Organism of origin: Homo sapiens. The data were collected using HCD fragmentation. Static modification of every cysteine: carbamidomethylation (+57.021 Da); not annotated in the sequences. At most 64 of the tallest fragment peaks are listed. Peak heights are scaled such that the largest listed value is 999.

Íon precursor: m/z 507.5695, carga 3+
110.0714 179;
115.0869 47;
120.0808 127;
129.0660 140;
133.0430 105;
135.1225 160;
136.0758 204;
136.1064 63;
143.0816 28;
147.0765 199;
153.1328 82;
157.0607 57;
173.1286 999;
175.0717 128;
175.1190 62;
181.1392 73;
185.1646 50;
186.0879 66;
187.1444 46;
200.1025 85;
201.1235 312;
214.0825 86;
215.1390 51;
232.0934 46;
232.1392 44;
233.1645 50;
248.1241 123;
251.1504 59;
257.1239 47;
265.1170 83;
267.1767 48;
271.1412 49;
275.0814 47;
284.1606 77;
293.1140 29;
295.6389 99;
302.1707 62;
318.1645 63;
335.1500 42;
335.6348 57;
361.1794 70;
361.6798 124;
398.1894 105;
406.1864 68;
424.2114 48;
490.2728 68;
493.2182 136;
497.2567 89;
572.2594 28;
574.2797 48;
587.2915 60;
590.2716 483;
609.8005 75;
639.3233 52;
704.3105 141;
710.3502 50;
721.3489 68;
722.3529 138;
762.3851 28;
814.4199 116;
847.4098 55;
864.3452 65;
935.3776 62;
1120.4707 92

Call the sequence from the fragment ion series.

Precursor m/z 507.5695, charge 3+, neutral mass 1519.687 Da.

y series, reading in from the C-terminus, initial value water plus a proton (19.018):
y1 175.1190: +156.1012 = R
y2 335.1500: +160.0310 = C(+57.02)
y3 406.1864: +71.0364 = A
y4 493.2182: +87.0318 = S
y5 590.2716: +97.0534 = P
y6 704.3105: +114.0389 = N
y7 864.3452: +160.0347 = C(+57.02)
y8 935.3776: +71.0324 = A
y10 1120.4707: +185.0931 = a gap, perhaps A + N, or G + Q
Taking the last y ion from MH+ leaves 400.22 = unidentified residues

b series (read from the N-terminus; start 1.007, a proton):
b2 201.1235: +200.1162 = a gap, perhaps L/I + S, or T + V
b3 302.1707: +101.0472 = T

b 302.1707 plus y 1120.4707 differs from the neutral mass plus two protons by 99.06 = V

These steps get as far as {200.1162}TV{185.0931}ACNPSACR, leaving the gaps open.

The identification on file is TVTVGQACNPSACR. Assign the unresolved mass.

200.1162: TV, 200.116 by calculation
185.0931: GQ, 185.080 by calculation
The whole peptide comes to 1519.687 Da, against 1519.687 measured.

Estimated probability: 99%
Ions assigned: y1 175.1190; y2 335.1500; y3 406.1864; y4 493.2182; y5 590.2716; y5^2 295.6389; y6 704.3105; y7 864.3452; y8 935.3776; y10 1120.4707; b2 201.1235; b3 302.1707; y5-H2O 572.2594; b3-H2O 284.1606; a2 173.1286; int GQ 186.0879; int QA 200.1025; int GQA 257.1239; int CN 275.0814; imm. C(cam) 133.0430